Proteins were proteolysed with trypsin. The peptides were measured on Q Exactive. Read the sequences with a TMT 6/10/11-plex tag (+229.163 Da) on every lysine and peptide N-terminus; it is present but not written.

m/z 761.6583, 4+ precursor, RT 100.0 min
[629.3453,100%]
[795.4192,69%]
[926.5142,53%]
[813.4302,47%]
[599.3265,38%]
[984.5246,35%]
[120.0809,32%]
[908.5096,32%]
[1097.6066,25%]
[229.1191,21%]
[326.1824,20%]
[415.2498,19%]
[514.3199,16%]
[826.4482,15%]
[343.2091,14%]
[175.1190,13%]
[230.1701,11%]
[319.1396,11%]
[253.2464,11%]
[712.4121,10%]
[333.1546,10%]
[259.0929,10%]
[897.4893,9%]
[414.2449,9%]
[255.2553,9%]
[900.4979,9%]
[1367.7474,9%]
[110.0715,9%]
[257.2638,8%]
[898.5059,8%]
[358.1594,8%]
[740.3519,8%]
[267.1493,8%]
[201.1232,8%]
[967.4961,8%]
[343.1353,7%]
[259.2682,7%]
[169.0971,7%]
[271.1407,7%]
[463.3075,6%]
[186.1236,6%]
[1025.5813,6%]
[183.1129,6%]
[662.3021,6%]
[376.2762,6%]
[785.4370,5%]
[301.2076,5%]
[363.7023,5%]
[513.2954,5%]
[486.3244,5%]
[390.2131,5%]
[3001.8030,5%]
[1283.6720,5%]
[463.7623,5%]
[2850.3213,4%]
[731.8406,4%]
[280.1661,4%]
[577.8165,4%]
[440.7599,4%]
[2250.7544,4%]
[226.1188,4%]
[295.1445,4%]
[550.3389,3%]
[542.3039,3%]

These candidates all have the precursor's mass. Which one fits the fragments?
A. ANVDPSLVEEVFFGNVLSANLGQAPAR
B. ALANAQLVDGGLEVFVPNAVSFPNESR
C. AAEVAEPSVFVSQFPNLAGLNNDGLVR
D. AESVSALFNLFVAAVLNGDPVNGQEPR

ANVDPSLVEEVFFGNVLSANLGQAPAR (A). Matched b and y ions stand at 19 for A, 2 for B, 6 for C and 2 for D.

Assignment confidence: near certain, 99%
Peak assignments:
* 120.0809 = imm. F
* 169.0971 = internal AP
* 175.1190 = y1
* 183.1129 = internal SL-H2O
* 201.1232 = internal SL
* 229.1191 = internal VE
* 230.1701 = cleaved tag
* 259.0929 = internal EE
* 267.1493 = internal FF-CO
* 271.1407 = internal GNV
* 295.1445 = internal FF
* 301.2076 = b1
* 319.1396 = internal FGN
* 326.1824 = y3-NH3
* 343.2091 = y3
* 358.1594 = internal VEE
* 414.2449 = y4
* 415.2498 = b2
* 486.3244 = a3
* 514.3199 = b3
* 542.3039 = y5
* 599.3265 = y6
* 629.3453 = b4
* 712.4121 = y7
* 785.4370 = a6
* 795.4192 = b6-H2O
* 813.4302 = b6
* 826.4482 = y8
* 897.4893 = y9
* 908.5096 = b7-H2O
* 926.5142 = b7
* 967.4961 = y10-NH3
* 984.5246 = y10
* 1025.5813 = b8
* 1097.6066 = y11
* 1283.6720 = b10
* 1367.7474 = y14